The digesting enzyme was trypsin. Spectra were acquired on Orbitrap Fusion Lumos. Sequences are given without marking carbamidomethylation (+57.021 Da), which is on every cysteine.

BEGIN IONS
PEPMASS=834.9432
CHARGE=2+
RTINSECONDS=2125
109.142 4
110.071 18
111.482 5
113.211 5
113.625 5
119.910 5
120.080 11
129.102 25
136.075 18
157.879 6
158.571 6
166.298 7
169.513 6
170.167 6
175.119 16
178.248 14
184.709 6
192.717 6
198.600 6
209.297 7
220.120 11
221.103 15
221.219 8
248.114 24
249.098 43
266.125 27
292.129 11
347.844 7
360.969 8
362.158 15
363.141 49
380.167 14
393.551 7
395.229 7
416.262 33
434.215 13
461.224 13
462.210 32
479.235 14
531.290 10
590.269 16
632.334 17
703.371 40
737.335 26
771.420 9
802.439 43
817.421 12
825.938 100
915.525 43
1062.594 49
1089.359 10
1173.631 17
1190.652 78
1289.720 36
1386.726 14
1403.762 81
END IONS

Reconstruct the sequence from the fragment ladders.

The 2+ precursor at m/z 834.9432 corresponds to a neutral mass of 1667.872 Da.

In the y series, reading runs from the C-terminus and begins at water plus a proton (19.018):
y1 175.119: +156.101 = R
y ion 416.262: +241.143 = a gap, perhaps L/I + Q
y ion 531.290: +115.028 = D
y ion 632.334: +101.044 = T
y ion 703.371: +71.037 = A
y ion 802.439: +99.068 = V
y ion 915.525: +113.086 = L/I
y ion 1062.594: +147.069 = F
y ion 1190.652: +128.058 = Q
y ion 1289.720: +99.068 = V
y ion 1403.762: +114.042 = N
From the final y ion to the whole peptide (MH+): 265.12 = a gap, perhaps H + Q

Series: b; read from: N-terminus; start: a proton (1.007):
b2 266.125: +265.118 = a gap, perhaps H + Q
b3 380.167: +114.042 = N
b4 479.235: +99.068 = V

Putting the steps together: [265.118]NVQFLVATD[241.143]R. This is not a full sequence. L stands for leucine or isoleucine, which have the same mass.

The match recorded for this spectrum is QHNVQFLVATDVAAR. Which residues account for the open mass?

Gap 265.118 -> QH (265.117)
Gap 241.143 -> VAA (241.143)
The whole peptide comes to 1667.874 Da, against 1667.872 measured.

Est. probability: 99%
Peak assignments: y1 175.119; y4 416.262; y5 531.290; y6 632.334; y7 703.371; y8 802.439; y9 915.525; y10 1062.594; y11 1190.652; y12 1289.720; y13 1403.762; b2 266.125; b3 380.167; b4 479.235; y11-NH3 1173.631; y13-NH3 1386.726; b2-H2O 248.114; b2-NH3 249.098; b3-H2O 362.158; b3-NH3 363.141; b4-H2O 461.224; b4-NH3 462.210; b5-NH3 590.269; b6-NH3 737.335; parent-H2O++ 825.938; imm. H 110.071; imm. F 120.080